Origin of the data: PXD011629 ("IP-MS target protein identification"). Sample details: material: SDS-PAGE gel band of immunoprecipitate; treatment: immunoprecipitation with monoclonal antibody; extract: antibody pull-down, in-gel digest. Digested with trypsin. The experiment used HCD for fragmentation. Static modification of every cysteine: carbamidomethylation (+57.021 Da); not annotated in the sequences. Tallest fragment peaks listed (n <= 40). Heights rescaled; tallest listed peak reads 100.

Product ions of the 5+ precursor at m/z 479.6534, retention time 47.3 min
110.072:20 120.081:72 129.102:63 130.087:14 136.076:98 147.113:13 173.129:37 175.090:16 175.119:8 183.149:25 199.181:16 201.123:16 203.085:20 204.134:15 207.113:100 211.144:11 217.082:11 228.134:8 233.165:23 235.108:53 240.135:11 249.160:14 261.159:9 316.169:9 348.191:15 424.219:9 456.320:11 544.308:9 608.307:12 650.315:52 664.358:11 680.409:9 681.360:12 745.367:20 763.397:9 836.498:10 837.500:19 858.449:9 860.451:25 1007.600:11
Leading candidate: AYIFSIDEKELNILHEM[Oxidation]KGK [fairly confident, 90%]
Monoisotopic mass: 2393.2301 Da
Explained intensity: 68%
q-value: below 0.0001
Source protein: Integrin alpha-4 (ITGA4, P13612)
Protein's organism: Homo sapiens
Precursor neutral mass: 2393.231 Da
What each peak is: 207.11 (a2) | 136.08 (imm. Y) | 120.08 (imm. F) | 129.10 (y1-18) | 235.11 (b2) | 173.13 (int(SI-28)) | 233.17 (int(IF-28)) | 745.37 (y6) | 110.07 (imm. H) | 201.12 (int(SI)) | 204.13 (y2) | 348.19 (b3) | 130.09 (y1-17) | 147.11 (y1) | 608.31 (y5) | 664.36 (y11(2+)) | 240.14 (y4(2+)) | 261.16 (int(IF)) | 544.31 (y5-64) | 858.45 (y7) | 228.13 (int(LN))